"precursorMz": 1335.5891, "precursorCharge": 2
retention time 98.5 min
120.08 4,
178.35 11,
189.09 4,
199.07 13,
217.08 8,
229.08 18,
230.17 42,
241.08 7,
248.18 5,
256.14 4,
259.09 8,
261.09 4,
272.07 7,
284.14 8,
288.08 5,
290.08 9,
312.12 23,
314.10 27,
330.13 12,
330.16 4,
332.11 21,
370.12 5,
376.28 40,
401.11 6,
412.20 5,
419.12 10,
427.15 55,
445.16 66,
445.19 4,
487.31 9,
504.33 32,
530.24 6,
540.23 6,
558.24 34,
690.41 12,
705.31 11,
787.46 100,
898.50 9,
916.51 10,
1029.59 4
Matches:
* (ac)-ADTDLFMEC(cam)EEEELEPWQK(tmt) (0.99)
PTMs: acetylation on the N-terminus, carbamidomethylation on C9 and a TMT 6/10/11-plex tag on K19
Elemental formula: C113[13C]4H173N24[15N]O42S2
Precursor mass error: -3.0 ppm
Share of listed intensity explained: 96%
Backbone bonds with an ion: 11 of 18
Order not fixed by the main ion series: A1-D2, M7-E13
Peaks accounted for: 120.08 -> Imm-F | 189.09 -> internal DT-CO | 199.07 -> internal DT-H2O | 217.08 -> internal DT | 229.08 -> b2 | 230.17 -> intact tag | 241.08 -> internal EE-H2O | 256.14 -> internal PW-CO | 259.09 -> internal EE | 261.09 -> internal ME | 272.07 -> internal EC(cam)-H2O | 284.14 -> internal PW | 290.08 -> internal EC(cam) | 312.12 -> b3-H2O | 314.10 -> internal DTD-H2O | 330.13 -> b3 | 330.16 -> internal TDL | 332.11 -> internal DTD | 376.28 -> y1 | 401.11 -> internal EC(cam)E-H2O | 412.20 -> internal PWQ | 419.12 -> internal EC(cam)E | 427.15 -> b4-H2O | 445.16 -> b4 | 445.19 -> internal DTDL | 487.31 -> y2-NH3 | 504.33 -> y2 | 530.24 -> a5 | 540.23 -> b5-H2O | 558.24 -> b5 | 690.41 -> y3 | 705.31 -> b6 | 787.46 -> y4 | 898.50 -> y5-H2O | 916.51 -> y5 | 1029.59 -> y6

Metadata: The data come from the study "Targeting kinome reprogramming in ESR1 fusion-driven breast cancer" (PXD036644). The study covers Homo sapiens and Mus musculus. Experimental condition: material: patient-derived xenograft tumor; clinical group: ER-positive breast cancer; fraction: 04. The proteins were cleaved with trypsin. Instrument: LTQ Orbitrap, HCD.